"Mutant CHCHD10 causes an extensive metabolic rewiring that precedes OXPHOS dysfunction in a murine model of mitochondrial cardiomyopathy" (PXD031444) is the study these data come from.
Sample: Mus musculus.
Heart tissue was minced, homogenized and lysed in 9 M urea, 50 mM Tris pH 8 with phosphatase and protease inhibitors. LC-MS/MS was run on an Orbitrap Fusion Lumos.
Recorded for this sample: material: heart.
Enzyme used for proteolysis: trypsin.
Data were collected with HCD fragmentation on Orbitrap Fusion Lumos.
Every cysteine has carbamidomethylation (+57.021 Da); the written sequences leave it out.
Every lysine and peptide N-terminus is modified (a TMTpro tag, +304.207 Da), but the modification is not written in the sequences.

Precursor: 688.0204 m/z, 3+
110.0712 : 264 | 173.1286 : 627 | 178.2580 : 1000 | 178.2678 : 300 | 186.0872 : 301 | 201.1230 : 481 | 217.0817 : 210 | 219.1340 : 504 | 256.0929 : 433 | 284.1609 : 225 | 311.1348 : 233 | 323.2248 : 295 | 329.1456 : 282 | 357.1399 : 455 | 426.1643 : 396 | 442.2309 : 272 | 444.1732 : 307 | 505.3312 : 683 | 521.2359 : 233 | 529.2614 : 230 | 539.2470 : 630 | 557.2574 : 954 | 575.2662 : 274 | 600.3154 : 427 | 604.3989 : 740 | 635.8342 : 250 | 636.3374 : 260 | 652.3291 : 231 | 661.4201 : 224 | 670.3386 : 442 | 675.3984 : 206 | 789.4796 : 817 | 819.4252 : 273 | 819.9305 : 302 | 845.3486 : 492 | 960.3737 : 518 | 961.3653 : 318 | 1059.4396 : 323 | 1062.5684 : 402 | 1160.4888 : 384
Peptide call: TVVGQITVDMMYGGMR
Certainty: 0.99
Alternatives: none
Chemical formula: C82[13C]7H149N21[15N]2O26S3
Cleavages seen: 8 of 15
Measured neutral mass: 2061.039 Da
What each peak is: 505.3312 -> b2; 604.3989 -> b3; 661.4201 -> b4; 789.4796 -> b5; 845.3486 -> y7; 960.3737 -> y8; 1059.4396 -> y9; 1160.4888 -> y10